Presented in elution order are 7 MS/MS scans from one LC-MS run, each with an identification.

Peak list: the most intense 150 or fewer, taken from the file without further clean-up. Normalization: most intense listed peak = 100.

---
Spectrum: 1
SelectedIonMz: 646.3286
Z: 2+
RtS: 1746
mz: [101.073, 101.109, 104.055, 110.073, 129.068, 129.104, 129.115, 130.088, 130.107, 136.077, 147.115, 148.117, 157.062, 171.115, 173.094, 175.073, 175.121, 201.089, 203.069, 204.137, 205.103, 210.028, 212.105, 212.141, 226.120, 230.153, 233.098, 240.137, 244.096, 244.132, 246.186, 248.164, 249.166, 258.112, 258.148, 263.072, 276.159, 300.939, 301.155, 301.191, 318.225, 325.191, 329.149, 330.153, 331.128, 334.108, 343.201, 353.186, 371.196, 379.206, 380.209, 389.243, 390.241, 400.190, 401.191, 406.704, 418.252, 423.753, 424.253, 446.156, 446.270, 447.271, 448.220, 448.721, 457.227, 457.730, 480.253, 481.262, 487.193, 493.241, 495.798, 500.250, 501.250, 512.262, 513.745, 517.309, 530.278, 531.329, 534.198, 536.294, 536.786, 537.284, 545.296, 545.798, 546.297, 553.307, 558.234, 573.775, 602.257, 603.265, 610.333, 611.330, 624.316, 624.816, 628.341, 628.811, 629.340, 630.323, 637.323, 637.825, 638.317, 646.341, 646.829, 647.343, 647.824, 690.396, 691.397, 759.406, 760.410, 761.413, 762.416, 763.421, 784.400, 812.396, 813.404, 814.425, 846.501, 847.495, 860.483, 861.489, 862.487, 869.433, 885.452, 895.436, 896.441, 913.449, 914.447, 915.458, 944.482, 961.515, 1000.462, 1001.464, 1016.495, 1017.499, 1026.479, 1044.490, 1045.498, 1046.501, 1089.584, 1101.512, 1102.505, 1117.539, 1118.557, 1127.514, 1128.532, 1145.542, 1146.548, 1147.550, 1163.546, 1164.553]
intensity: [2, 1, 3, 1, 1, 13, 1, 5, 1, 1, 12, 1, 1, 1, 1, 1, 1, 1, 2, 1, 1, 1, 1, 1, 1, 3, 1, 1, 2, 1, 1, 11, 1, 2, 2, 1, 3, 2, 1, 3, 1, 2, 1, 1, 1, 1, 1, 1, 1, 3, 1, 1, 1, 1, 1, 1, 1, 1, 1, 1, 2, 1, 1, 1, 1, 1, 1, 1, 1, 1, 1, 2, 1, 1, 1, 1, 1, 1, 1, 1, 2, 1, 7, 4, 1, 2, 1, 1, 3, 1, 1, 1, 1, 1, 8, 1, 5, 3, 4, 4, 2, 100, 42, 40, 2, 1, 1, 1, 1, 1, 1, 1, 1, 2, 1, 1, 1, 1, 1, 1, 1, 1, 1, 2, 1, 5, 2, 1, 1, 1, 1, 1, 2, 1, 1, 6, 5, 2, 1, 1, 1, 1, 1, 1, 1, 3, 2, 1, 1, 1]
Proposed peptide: SDQDRPLTMTK (99%)
Modified residues: none; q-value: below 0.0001
Peak annotations:
- imm. Q, 101.073
- imm. K, 101.109
- imm. M, 104.055
- y1-H2O, 129.104
- imm. R, 129.115
- y1-NH3, 130.088
- y1-H2O 13C, 130.107
- y1, 147.115
- y1 13C, 148.117
- a2, 175.073
- b2, 203.069
- int. TM-CO, 205.103
- y2-H2O, 230.153
- int. TM, 233.098
- int. DQ, 244.096
- y2, 248.164
- y2 13C, 249.166
- b3, 331.128
- y3, 379.206
- y3 13C, 380.209
- b7(2+), 406.704
- y7(2+), 423.753
- y7(2+) 13C, 424.253
- b4, 446.156
- b8-H2O(2+), 448.220
- b8-H2O(2+) 13C, 448.721
- b8(2+), 457.227
- b8(2+) 13C, 457.730
- y4, 480.253
- b9-H2O(2+), 513.745
- y9-H2O(2+), 536.294
- y9-NH3(2+), 536.786
- y9-NH3(2+) 13C, 537.284
- y9(2+), 545.296
- y9(2+) 13C, 545.798
- y9(2+) 13C2, 546.297
- b5, 602.257
- b5 13C, 603.265
- p-H2O(2+), 637.323
- p-H2O(2+) 13C, 637.825
- y6, 690.396
- y6 13C, 691.397
- a7, 784.400
- b7, 812.396
- b7 13C, 813.404
- y7, 846.501
- a8, 885.452
- b8-H2O, 895.436
- b8-H2O 13C, 896.441
- b8, 913.449
- b8 13C, 914.447
- b8 13C2, 915.458
- y8, 961.515
- a9, 1016.495
- a9 13C, 1017.499
- b9-H2O, 1026.479
- b9, 1044.490
- b9 13C, 1045.498
- b9 13C2, 1046.501
- y9, 1089.584
- a10, 1117.539
- b10-H2O, 1127.514
- b10, 1145.542
- b10 13C, 1146.548
- b10 13C2, 1147.550

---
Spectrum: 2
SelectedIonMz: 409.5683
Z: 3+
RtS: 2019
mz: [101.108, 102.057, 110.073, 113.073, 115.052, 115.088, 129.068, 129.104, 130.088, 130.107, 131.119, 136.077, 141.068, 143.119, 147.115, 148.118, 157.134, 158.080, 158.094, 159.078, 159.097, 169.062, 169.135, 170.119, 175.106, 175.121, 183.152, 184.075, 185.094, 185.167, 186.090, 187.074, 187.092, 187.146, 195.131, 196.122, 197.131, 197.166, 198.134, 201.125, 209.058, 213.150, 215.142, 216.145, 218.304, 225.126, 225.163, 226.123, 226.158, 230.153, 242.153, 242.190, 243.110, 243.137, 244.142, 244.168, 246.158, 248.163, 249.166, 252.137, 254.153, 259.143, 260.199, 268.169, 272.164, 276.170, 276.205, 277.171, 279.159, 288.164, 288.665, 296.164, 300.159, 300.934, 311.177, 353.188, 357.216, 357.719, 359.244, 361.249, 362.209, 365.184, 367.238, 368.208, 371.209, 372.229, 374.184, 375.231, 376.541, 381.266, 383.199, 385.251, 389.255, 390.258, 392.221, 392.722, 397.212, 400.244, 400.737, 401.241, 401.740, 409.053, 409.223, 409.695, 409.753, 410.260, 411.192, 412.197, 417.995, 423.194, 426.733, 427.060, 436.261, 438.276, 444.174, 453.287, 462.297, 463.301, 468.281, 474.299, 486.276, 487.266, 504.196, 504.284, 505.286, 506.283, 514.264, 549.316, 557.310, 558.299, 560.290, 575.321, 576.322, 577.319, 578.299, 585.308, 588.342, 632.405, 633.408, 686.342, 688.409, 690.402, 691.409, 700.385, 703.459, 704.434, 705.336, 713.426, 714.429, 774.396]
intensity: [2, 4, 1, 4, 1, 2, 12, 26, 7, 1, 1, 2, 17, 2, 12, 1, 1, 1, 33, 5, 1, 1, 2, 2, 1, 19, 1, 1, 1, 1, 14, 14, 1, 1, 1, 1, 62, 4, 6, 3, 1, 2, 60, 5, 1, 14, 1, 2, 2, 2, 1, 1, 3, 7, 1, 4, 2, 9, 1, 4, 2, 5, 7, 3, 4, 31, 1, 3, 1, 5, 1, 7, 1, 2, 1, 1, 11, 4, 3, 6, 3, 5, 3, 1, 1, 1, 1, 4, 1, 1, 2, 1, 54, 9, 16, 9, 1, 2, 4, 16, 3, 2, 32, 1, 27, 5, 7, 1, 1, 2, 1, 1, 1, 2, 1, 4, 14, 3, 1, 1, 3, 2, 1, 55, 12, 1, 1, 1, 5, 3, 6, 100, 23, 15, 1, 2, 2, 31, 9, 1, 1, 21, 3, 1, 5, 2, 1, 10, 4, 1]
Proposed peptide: NKPLADNVDLK (90%)
Modified residues: none; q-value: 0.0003
Peak annotations:
- imm. K, 101.108
- b2-H2O(2+), 113.073
- y1-H2O, 129.104
- y1-NH3, 130.088
- y1-H2O 13C, 130.107
- y1, 147.115
- y1 13C, 148.118
- b2-NH3, 226.123
- y2-H2O, 242.190
- b5-NH3(2+), 254.153
- y2, 260.199
- b6-H2O(2+), 311.177
- y3-H2O, 357.216
- y3, 375.231
- b8(2+), 426.733
- b4-NH3, 436.261
- b4, 453.287
- y4, 474.299
- y5, 588.342
- y6-NH3, 686.342

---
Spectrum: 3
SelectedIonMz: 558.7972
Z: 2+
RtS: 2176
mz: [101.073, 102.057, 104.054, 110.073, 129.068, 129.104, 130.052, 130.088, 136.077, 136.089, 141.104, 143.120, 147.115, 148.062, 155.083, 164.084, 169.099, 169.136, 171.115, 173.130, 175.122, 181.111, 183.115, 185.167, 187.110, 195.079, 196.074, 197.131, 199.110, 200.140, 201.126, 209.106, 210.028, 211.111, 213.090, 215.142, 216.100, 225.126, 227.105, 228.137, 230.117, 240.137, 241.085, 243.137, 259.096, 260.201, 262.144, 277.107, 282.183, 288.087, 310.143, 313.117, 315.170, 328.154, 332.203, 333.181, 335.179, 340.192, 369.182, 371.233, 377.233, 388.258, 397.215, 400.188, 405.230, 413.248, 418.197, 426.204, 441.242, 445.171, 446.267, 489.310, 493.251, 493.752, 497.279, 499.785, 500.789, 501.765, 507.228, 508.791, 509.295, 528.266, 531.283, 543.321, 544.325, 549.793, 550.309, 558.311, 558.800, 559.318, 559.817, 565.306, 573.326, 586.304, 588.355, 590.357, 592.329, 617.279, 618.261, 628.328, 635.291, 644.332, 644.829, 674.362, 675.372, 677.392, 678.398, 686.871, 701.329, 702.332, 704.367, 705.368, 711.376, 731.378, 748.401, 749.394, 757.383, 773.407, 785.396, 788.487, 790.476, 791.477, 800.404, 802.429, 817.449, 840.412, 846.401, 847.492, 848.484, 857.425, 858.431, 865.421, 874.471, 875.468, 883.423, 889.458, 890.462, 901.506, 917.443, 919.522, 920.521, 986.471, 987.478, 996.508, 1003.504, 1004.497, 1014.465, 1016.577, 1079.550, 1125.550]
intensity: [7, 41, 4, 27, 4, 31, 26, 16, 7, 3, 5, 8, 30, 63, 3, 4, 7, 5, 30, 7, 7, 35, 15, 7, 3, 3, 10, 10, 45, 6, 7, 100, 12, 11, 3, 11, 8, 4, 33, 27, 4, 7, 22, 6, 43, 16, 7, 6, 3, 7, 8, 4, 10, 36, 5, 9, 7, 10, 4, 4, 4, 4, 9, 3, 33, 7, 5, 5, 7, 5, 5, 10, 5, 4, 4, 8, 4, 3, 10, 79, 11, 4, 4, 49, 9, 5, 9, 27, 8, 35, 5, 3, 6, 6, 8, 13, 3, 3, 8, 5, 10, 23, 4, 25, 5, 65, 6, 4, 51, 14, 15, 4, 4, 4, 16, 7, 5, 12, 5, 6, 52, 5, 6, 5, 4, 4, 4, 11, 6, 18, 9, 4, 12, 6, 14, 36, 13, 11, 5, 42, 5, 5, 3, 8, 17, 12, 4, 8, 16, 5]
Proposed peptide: INSQMPLADK (99%)
Modified residues: none; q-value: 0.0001
Peak annotations:
- imm. Q, 101.073
- imm. M, 104.054
- y1-H2O, 129.104
- y1-NH3, 130.088
- y1, 147.115
- a2, 200.140
- b2-NH3, 211.111
- b2, 228.137
- y2, 262.144
- b3, 315.170
- y3, 333.181
- b4-NH3, 426.204
- y4, 446.267
- y9-H2O(2+), 493.251
- y9-H2O(2+) 13C, 493.752
- y5, 543.321
- y5 13C, 544.325
- p-H2O(2+), 549.793
- p(2+), 558.800
- y6, 674.362
- y7-NH3, 785.396
- y7, 802.429
- y8, 889.458
- y8 13C, 890.462
- y9-NH3, 986.471
- y9-NH3 13C, 987.478
- y9, 1003.504
Apparently also in the isolation window: TPEISTTQIK, charge 2, m/z 559.32; its peaks: b2 199.110, y2 260.201, b3 328.154, y3 388.258, b4 441.242, y4 489.310, y5 590.357, y6 677.392, y7 790.476, b8 858.431, y8 919.522, y9 1016.577

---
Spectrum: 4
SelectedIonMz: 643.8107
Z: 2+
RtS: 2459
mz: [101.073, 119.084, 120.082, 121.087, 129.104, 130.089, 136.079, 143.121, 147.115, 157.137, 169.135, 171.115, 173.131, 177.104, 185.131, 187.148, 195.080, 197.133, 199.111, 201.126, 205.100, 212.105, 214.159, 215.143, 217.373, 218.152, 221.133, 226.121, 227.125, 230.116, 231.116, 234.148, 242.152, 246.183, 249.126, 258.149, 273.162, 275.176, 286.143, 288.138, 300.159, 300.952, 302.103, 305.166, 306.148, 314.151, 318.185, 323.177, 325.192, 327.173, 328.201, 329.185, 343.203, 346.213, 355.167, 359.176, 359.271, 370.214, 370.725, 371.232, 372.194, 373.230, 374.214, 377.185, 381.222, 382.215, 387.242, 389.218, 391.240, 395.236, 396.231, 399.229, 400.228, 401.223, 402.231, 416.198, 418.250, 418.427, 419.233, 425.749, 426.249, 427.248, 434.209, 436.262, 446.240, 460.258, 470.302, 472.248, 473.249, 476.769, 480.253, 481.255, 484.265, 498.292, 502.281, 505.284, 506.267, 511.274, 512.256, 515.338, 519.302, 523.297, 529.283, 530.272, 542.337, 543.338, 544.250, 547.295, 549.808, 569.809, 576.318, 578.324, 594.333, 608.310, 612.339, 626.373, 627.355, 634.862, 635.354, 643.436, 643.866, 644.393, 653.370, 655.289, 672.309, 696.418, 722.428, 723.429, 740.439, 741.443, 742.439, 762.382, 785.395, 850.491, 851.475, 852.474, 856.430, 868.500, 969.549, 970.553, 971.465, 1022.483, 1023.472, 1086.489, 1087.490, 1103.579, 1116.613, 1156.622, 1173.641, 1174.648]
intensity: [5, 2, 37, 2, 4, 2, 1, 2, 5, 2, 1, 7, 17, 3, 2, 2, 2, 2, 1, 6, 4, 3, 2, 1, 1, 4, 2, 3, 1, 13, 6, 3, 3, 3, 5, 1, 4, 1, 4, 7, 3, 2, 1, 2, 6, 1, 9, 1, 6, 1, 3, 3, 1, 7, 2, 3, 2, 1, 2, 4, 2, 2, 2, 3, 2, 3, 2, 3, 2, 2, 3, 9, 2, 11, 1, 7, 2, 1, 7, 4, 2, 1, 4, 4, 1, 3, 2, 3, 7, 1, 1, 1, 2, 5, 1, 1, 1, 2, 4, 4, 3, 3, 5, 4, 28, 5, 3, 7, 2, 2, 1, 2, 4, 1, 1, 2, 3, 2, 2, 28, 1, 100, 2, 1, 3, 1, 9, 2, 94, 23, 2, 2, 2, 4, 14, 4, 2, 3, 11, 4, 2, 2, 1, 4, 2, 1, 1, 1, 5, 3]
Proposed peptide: SLDDALQYM(+15.99)SK (90%)
Modified residues: oxidation on M9; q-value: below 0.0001
Peak annotations:
- imm. Q, 101.073
- y1-H2O, 129.104
- y1-NH3, 130.089
- imm. Y, 136.079
- y1, 147.115
- a2, 173.131
- b2, 201.126
- y2, 234.148
- y4-CH4SO, 480.253
- y4, 544.250
- y5-CH4SO, 608.310
- y5-NH3, 655.289
- y5, 672.309
- y6, 785.395
- y7, 856.430
- y8, 971.465
- y9, 1086.489
- y9 13C, 1087.490
Apparently also in the isolation window: IGFTQPTPVQAK, charge 2, m/z 643.87; its peaks: b2 171.115, y2 218.152, b3 318.185, y3 346.213, b4 419.233, y5 542.337, b5 547.295, y7 740.439, y8 868.500, y9 969.549, y10 1116.613, y11 1173.641

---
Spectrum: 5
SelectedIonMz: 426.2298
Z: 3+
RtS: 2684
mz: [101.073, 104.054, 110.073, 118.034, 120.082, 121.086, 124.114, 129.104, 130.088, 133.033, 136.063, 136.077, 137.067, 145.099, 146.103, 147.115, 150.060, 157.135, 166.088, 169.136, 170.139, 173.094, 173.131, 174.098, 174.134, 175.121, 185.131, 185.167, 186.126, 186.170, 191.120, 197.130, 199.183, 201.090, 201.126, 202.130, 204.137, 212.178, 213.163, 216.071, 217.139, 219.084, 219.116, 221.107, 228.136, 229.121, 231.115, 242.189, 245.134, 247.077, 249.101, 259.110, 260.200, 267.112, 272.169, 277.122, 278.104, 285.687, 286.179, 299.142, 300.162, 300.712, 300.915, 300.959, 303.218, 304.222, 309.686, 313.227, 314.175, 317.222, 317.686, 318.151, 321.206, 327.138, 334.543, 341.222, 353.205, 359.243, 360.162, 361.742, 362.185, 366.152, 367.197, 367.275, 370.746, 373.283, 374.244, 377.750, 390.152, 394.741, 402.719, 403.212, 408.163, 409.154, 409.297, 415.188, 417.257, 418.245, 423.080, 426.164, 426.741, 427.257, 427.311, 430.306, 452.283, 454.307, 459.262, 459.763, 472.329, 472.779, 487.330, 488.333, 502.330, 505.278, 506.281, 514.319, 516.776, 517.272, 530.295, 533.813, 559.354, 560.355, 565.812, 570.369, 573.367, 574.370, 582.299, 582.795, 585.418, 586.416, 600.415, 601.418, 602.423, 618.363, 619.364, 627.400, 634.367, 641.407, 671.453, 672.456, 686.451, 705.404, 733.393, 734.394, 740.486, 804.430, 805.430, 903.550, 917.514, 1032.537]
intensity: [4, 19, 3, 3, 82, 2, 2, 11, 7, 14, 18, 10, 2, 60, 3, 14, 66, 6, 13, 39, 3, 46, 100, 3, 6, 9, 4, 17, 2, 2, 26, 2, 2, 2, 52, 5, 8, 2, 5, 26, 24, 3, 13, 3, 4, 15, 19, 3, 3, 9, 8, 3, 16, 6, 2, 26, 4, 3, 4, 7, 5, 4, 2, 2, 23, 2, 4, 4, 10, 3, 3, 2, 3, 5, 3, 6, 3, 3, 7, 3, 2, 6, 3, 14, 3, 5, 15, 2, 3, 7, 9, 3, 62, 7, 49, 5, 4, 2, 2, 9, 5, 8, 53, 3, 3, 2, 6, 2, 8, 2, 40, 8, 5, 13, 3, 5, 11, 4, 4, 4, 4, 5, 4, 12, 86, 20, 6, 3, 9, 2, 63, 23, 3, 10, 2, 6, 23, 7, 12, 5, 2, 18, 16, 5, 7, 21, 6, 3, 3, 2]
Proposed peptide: LMDLADISDKR (90%)
Modified residues: none; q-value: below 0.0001
Peak annotations:
- imm. M, 104.054
- y1, 175.121
- a2, 217.139
- b2, 245.134
- y2, 303.218
- y2 13C, 304.222
- y5(2+), 309.686
- b3, 360.162
- y6(2+), 367.197
- y7(2+), 402.719
- y3, 418.245
- y8(2+), 459.262
- y8(2+) 13C, 459.763
- y4, 505.278
- y4 13C, 506.281
- y9(2+), 516.776
- y10(2+), 582.299
- y10(2+) 13C, 582.795
- y5, 618.363
- y5 13C, 619.364
- y6, 733.393
- y6 13C, 734.394
- y7, 804.430
- y7 13C, 805.430
- y8, 917.514
- y9, 1032.537
Apparently also in the isolation window: FAM(+15.99)IGLGK, charge 2, m/z 426.74; its peaks: y1 147.115, y2 204.137, b2 219.116, y3 317.222, b3 366.152, y4 374.244, y5 487.330, y6 634.367, y7 705.404

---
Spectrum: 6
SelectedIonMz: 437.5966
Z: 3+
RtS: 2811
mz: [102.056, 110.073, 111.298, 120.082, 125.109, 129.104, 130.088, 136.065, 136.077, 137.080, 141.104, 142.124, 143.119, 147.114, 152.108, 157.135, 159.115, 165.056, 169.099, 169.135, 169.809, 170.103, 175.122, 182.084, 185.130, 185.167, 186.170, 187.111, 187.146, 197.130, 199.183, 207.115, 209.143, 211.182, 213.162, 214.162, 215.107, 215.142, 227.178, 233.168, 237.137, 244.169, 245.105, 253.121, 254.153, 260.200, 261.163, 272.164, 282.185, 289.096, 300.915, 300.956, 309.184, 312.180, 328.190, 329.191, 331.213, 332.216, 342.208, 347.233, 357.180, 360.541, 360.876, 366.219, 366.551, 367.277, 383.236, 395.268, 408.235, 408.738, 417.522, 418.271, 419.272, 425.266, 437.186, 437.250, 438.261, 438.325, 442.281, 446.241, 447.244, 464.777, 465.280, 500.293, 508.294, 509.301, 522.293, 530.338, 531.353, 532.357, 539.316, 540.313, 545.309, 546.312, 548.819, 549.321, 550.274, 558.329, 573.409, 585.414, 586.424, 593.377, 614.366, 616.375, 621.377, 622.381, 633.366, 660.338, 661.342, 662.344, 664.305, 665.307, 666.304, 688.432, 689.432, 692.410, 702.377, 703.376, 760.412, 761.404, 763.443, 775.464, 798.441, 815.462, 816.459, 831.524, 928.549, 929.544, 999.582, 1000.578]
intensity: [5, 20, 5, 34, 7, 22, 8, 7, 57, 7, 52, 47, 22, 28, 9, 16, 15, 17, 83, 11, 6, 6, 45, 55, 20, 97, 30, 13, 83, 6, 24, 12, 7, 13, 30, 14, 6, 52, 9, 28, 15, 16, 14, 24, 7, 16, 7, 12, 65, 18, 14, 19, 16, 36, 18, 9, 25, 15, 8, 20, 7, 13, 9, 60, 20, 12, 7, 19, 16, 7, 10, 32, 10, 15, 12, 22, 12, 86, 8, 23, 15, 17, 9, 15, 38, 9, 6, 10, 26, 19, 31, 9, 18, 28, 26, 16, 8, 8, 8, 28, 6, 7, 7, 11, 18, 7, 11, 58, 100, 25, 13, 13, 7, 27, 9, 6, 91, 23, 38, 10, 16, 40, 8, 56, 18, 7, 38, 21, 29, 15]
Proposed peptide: ITPALLYNIHR (99%)
Modified residues: none; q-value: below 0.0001
Peak annotations:
- imm. H, 110.073
- imm. Y, 136.077
- imm. Y 13C, 137.080
- y1, 175.122
- a2, 187.146
- b2-H2O, 197.130
- b2, 215.142
- int. PAL, 282.185
- y2, 312.180
- y9(3+), 366.219
- y9(3+) 13C, 366.551
- b4, 383.236
- int. PALL, 395.268
- y6(2+), 408.235
- y6(2+) 13C, 408.738
- y3, 425.266
- y7(2+), 464.777
- y7(2+) 13C, 465.280
- y8(2+), 500.293
- y4-NH3, 522.293
- y4, 539.316
- y9(2+), 548.819
- y9(2+) 13C, 549.321
- y5, 702.377
- y5 13C, 703.376
- y6-NH3, 798.441
- y6, 815.462
- y6 13C, 816.459
- y7, 928.549
- y7 13C, 929.544
- b9, 999.582
- b9 13C, 1000.578

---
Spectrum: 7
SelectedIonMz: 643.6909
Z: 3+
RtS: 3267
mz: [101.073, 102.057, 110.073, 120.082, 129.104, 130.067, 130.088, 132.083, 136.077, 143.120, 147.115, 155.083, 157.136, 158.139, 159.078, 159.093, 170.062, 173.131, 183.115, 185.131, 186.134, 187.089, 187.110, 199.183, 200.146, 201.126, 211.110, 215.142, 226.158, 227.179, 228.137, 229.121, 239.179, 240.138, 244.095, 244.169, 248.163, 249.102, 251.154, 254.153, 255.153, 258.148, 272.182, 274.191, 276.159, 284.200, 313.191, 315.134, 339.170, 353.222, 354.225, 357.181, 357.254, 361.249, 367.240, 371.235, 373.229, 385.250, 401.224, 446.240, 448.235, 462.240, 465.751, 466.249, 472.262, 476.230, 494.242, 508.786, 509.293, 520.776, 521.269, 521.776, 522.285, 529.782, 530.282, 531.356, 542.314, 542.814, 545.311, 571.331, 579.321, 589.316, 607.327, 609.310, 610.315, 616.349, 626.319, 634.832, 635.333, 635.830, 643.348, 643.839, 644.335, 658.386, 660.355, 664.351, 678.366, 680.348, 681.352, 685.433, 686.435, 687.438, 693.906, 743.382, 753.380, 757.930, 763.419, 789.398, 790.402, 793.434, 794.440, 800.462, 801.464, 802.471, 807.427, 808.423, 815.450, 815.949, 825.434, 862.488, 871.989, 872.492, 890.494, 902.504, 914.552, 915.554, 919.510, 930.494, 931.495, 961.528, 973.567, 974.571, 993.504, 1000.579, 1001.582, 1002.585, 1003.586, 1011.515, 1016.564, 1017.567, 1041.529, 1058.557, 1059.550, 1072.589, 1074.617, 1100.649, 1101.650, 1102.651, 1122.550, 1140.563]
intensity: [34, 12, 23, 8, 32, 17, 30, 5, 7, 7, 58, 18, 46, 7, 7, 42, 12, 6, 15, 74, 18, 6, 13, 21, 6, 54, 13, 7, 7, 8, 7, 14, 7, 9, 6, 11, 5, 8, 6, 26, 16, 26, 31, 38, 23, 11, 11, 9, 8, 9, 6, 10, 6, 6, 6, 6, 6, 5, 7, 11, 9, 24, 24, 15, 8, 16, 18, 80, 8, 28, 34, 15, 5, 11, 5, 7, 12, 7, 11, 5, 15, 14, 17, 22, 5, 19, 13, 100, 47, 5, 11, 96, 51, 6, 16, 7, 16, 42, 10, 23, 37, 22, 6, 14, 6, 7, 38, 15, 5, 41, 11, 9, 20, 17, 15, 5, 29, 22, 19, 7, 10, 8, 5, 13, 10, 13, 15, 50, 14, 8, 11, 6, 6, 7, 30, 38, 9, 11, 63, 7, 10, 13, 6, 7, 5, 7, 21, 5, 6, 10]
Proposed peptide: WIDQALQLATQNRFPK (90%)
Modified residues: none; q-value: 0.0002
Peak annotations:
- imm. Q, 101.073
- imm. F, 120.082
- y1-H2O, 129.104
- y1-NH3, 130.088
- y1, 147.115
- imm. W, 159.093
- y2-H2O, 226.158
- y2, 244.169
- a2, 272.182
- y3-H2O, 373.229
- y8-H2O(2+), 472.262
- y11(2+), 658.386
- y12(2+), 693.906
- y13(2+), 757.930
- y14(2+), 815.450
- y14(2+) 13C, 815.949
- y15(2+), 871.989
- y15(2+) 13C, 872.492
- y7, 890.494
- y8, 961.528
- y9, 1074.617
Apparently also in the isolation window: TGIPGVFAVGDVR, charge 2, m/z 644.36; its peaks: b2 159.078, y2 274.191, y4 446.240, y5 545.311, y6 616.349, y7 763.419, y8 862.488, y9 919.510, y10 1016.564

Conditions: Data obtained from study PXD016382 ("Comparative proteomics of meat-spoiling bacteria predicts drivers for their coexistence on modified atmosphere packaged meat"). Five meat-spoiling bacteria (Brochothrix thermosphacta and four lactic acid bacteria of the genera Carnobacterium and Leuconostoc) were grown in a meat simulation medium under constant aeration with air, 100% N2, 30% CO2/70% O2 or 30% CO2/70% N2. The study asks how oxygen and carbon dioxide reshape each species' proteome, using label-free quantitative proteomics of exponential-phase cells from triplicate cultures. The sample: material: bacterial cells; medium: meat simulation medium; time: exponential growth phase. Proteolysis was carried out with trypsin. Peptides were fragmented with HCD and the spectra were recorded on Q Exactive HF-X.